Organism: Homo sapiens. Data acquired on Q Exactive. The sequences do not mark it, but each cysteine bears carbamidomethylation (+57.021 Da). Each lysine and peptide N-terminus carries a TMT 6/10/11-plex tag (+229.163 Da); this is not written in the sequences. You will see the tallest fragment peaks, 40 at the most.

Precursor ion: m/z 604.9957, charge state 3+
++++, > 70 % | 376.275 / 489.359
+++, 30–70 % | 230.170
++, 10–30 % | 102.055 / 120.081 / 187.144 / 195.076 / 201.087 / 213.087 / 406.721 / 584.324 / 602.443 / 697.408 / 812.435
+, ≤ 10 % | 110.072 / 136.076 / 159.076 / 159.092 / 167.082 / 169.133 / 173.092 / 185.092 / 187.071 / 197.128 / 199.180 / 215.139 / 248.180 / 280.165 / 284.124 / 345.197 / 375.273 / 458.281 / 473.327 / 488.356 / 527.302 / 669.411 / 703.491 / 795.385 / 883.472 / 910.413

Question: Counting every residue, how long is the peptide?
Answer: A total of 12 residues.

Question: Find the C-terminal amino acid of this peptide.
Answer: Lysine, i.e. K.

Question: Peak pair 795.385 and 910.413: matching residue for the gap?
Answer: It works out to 115.028, which fits aspartate (D) (residue mass 115.027).

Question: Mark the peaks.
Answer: 376.275 = y1+ | 489.359 = y2+ | 602.443 = y3+ | 703.491 = y4+ | 345.197 = b1+ | 458.281 = b2+ | 795.385 = b5+ | 910.413 = b6+ | 527.302 = b3-H3PO4+ | 584.324 = b4-H3PO4+ | 697.408 = b5-H3PO4+ | 812.435 = b6-H3PO4+ | 883.472 = b7-H3PO4+ | 159.076 = DA-CO internal | 173.092 = AE-CO internal | 187.071 = DA internal | 187.144 = TL-CO internal | 197.128 = TL-H2O internal | 201.087 = AE internal | 215.139 = TL internal | 102.055 = immonium E | 230.170 = tag ion

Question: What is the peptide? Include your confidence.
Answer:
1) DLS(ph)GLDAETLLK 0.99

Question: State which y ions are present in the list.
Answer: y1, y2, y3 and y4.

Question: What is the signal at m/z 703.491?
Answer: What appears at m/z 703.491 is y4+, namely the last 4 residues (TLLK), charge 1+.

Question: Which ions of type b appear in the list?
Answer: b1, b2, b5 and b6.

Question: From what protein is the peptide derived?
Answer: Tyrosine-protein phosphatase non-receptor type 6 (PTPN6, P29350), residues 8 to 19.